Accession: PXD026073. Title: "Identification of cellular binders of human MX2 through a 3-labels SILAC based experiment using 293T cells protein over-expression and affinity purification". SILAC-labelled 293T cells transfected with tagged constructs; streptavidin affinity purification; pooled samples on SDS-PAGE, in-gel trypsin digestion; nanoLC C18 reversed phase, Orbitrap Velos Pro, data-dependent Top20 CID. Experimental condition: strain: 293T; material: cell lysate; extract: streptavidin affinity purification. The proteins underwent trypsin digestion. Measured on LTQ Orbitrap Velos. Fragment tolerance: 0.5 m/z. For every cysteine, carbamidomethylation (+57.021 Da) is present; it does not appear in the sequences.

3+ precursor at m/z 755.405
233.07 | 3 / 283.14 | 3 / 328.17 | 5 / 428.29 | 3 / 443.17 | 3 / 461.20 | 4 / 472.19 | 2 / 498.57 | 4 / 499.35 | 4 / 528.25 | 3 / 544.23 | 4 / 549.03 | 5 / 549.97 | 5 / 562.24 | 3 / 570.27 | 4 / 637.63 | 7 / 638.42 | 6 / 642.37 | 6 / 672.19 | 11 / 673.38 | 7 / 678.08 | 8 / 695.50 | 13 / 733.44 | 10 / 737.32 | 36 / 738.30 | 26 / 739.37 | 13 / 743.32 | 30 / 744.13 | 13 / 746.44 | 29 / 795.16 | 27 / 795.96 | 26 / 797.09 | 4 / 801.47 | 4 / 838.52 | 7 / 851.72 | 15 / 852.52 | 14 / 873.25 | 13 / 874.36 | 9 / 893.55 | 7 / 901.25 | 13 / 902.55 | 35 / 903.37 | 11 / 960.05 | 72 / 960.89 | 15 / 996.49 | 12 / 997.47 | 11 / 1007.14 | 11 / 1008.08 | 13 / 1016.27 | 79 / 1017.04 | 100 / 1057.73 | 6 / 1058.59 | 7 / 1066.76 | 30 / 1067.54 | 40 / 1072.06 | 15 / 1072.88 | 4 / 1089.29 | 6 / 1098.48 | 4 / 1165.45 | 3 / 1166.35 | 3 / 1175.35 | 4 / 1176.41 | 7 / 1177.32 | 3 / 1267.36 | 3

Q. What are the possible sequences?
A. MTLDTLSIYETPSMGLLDK(+4.03)K(+4.03)
ID confidence: firm

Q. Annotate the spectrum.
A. y2 (283.14); y9 (996.49); y12(2+) (695.50); y16(2+) (902.55); y17(2+) (960.05); y18(2+) (1017.04); y19(2+) (1067.54); b2 (233.07); b4 (461.20); b5 (562.24); b19(2+) (1057.73); b3-H2O (328.17); b4-H2O (443.17); b5-H2O (544.23)

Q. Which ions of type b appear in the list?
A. b2, b4, b5 and b19.

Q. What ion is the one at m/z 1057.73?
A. m/z: 1057.73 | Ion: b19(2+) | Description: the first 19 residues (MTLDTLSIYETPSMGLLDK), charge 2+